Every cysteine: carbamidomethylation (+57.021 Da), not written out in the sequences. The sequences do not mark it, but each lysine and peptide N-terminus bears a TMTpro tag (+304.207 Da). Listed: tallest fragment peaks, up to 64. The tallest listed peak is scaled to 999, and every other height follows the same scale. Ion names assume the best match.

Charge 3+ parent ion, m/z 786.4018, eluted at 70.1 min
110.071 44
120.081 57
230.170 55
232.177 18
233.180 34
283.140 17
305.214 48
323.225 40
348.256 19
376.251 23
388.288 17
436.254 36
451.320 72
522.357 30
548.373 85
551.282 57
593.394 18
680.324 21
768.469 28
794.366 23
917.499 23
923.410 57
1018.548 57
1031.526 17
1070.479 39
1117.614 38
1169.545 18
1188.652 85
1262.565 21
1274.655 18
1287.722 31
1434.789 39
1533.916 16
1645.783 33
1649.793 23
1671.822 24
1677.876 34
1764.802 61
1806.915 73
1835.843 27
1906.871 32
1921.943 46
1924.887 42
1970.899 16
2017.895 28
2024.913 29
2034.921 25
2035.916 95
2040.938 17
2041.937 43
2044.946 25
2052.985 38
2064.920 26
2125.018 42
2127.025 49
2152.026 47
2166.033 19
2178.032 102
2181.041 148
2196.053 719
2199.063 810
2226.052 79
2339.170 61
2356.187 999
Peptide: not identified
Neutral mass: 2356.184 Da

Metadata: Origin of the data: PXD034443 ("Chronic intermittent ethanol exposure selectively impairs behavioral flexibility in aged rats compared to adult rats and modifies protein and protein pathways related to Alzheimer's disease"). Sample: Rattus norvegicus. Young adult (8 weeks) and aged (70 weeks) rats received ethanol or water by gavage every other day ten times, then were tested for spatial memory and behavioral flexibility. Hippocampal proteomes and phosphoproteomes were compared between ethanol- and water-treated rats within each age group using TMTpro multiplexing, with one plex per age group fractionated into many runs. Sample details: material: hippocampus; time: aged (70 weeks old at start); tmt mix: ethanol gavage and water gavage rats; fraction: 21. Digest: trypsin. Analysis was carried out on Q Exactive HF.